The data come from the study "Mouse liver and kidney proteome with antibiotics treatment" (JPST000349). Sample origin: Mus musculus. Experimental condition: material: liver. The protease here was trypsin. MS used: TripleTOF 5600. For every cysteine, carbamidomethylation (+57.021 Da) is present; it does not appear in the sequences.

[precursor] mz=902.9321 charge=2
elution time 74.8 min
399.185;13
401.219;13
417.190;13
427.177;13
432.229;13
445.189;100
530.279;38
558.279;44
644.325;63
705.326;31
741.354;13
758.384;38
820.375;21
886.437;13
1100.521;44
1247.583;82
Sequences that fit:
  [Gln->pyro-Glu]-QFWIFDVQNPDDVAK, 90%
Calculated monoisotopic mass: 1803.8468 Da | Matched intensity: 86% | Cleavages seen: 6 of 14 | Protein: Platelet glycoprotein 4 (Cd36, Q08857) | Precursor neutral mass: 1803.850 Da
Identified fragments: {"417.190": "a3", "427.177": "b3-18", "445.189": "b3", "530.279": "a4", "558.279": "b4", "644.325": "y6", "705.326": "b5", "741.354": "y7-17", "820.375": "b6", "886.437": "y8", "1100.521": "y10", "1247.583": "y11"}